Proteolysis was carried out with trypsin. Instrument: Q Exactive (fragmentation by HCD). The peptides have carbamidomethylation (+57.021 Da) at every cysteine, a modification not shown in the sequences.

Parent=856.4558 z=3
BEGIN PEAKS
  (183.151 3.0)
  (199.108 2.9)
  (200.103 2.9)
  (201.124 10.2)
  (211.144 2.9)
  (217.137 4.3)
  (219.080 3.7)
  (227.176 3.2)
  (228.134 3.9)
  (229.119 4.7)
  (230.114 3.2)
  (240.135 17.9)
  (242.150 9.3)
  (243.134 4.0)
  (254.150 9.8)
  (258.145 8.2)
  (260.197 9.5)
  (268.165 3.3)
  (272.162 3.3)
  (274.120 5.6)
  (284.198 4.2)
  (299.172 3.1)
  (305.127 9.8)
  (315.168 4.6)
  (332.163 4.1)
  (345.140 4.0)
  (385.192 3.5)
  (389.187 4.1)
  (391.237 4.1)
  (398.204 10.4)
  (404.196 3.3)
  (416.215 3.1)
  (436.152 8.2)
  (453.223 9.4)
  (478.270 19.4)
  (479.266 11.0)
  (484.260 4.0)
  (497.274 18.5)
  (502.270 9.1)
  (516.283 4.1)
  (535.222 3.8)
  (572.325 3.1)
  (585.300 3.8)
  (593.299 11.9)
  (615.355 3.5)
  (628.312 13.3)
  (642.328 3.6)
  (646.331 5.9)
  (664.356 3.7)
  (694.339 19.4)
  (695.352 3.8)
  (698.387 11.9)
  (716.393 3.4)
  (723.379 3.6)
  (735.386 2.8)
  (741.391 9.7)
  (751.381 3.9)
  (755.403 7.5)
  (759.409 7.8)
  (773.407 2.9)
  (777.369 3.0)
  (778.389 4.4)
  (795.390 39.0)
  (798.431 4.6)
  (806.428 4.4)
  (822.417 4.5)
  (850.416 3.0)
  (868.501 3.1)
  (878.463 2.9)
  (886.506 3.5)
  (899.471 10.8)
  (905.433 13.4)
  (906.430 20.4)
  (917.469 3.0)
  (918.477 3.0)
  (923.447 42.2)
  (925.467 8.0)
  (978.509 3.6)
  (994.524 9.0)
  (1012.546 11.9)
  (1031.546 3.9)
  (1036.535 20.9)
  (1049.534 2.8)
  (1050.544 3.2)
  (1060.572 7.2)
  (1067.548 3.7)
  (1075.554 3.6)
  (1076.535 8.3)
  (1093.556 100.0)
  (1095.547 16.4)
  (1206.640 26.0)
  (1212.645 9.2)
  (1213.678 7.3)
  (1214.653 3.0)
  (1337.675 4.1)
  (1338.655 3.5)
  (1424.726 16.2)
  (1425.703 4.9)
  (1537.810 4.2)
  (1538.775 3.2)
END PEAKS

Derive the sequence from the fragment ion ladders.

With a charge of 3+, the precursor at m/z 856.4558 amounts to 2566.346 Da as a neutral molecule.

From a start of water plus a proton (19.018), the y ions read from the C-terminal end:
y2 260.197: +241.179 = perhaps K + L/I (order unknown)
y3 391.237: +131.040 = M
y4 478.270: +87.033 = S
y5 593.299: +115.029 = D
y6 694.339: +101.040 = T
y7 795.390: +101.051 = T
y8 923.447: +128.057 = Q
y9 1036.535: +113.088 = L/I
y10 1093.556: +57.021 = G
y11 1206.640: +113.084 = L/I
y12 1337.675: +131.035 = M
y13 1424.726: +87.051 = S
y14 1537.810: +113.084 = L/I
Going from the last y ion to the whole peptide (MH+): 1029.54 = residues not identified by this step

b-ion series, N-terminus onward, starting at 1.007 (a proton):
b? 258.145: +257.138 = perhaps E + K, or R + T (order unknown)
b? 315.168: +57.023 = G
b? 416.215: +101.047 = T
b? 646.331: +230.116 = perhaps M + V (order unknown)
b? 759.409: +113.078 = L/I
b? 917.469: +158.060 = perhaps A + S, or G + T (order unknown)

Joining the ladders at b 917.469 and y 1537.810: 113.08 = L/I

Putting the steps together: [257.138 Da]GT[230.116 Da]L[158.060 Da]LLSMLGLQTTDSM[241.179 Da]. This is not a full sequence. I and L are not distinguished.

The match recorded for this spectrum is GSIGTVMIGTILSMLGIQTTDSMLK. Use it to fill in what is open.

Gap 257.138 -> GSI (257.138)
Gap 230.116 -> VM (230.109)
Gap 158.060 -> GT (158.069)
Gap 241.179 -> LK (241.179)
Total: 2566.342 Da calculated, 2566.346 Da from the precursor.

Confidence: 99%
Explained peaks: y2 260.197, y3 391.237, y4 478.270, y5 593.299, y6 694.339, y7 795.390, y7^2 398.204, y8 923.447, y9 1036.535, y10 1093.556, y11 1206.640, y12 1337.675, y13 1424.726, y14 1537.810, b3 258.145, b4 315.168, b5 416.215, b7 646.331, b8 759.409, b10 917.469, y7-H2O 777.369, y7-H2O^2 389.187, y8-H2O 905.433, y8-NH3 906.430, y8-H2O^2 453.223, y10-H2O 1075.554, y10-NH3 1076.535, b3-H2O 240.135, b6-H2O 497.274, b7-H2O 628.312, b8-H2O 741.391, b9-H2O 798.431, b10-H2O 899.471, b11-H2O 1012.546, b13-H2O 1212.645, internal SI 201.124, internal SM 219.080, internal IL 227.176, internal QT 230.114, internal IQ 242.150, internal IGT-H2O 254.150, internal IGT 272.162, internal LGI 284.198, internal GIQ 299.172, internal TVM 332.163, b10 iso1 918.477